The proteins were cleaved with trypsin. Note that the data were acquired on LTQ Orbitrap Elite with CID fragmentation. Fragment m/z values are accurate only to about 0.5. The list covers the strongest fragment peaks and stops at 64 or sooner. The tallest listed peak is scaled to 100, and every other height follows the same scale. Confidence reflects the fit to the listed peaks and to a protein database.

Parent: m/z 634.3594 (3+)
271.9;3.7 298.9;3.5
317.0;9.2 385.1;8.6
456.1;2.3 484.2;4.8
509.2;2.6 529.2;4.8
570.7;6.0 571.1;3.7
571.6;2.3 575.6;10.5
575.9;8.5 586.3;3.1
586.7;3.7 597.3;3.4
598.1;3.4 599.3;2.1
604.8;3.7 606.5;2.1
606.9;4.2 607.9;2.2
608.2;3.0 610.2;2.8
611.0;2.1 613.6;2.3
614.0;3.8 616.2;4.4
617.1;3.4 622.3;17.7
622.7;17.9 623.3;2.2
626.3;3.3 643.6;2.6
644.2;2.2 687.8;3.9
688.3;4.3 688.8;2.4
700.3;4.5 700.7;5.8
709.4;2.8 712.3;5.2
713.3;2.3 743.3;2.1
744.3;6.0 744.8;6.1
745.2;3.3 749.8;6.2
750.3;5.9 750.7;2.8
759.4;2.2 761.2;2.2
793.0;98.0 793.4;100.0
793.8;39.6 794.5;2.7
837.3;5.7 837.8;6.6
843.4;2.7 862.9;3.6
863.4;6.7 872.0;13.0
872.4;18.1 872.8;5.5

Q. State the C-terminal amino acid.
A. Arginine [R].

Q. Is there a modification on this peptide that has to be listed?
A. The answer is no.

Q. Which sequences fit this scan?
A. ASGTPLPHPAFLDLVPIR (high, 99%)

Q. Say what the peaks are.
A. 317.0 [b4+] | 385.1 [y3+] | 484.2 [y4+] | 575.9 [y16-H2O+++ or y16-NH3+++] | 597.3 [y5+] | 712.3 [y6+] | 713.3 [y6+ iso1] | 761.2 [b8+] | 793.4 [y14++] | 872.4 [y16++]

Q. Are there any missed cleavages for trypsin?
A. None were missed.